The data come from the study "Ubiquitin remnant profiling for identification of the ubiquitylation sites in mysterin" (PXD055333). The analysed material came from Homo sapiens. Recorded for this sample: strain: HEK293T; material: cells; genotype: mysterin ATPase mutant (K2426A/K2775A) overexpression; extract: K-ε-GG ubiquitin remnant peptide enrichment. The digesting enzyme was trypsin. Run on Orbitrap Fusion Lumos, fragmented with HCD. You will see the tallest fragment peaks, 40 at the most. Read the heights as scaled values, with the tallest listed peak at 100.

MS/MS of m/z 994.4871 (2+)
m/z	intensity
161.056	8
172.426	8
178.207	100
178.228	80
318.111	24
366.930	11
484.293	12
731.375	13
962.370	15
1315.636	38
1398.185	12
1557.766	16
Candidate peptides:
#1 [Acetyl]-M[Oxidation]QLK[GG]PMEINPEMLNK (confidence 0.90)
Elemental formula: C84H142N22O27S3; Intensity explained: 27%; Bonds covered: 4 of 14; From protein: Ubiquitin carboxyl-terminal hydrolase isozyme L1 (UCHL1, P09936); Location: 1-15; Species: Homo sapiens
Marked peaks: y6 (731.38) | y11 (1315.64) | y12 (1557.77) | b2 (318.11)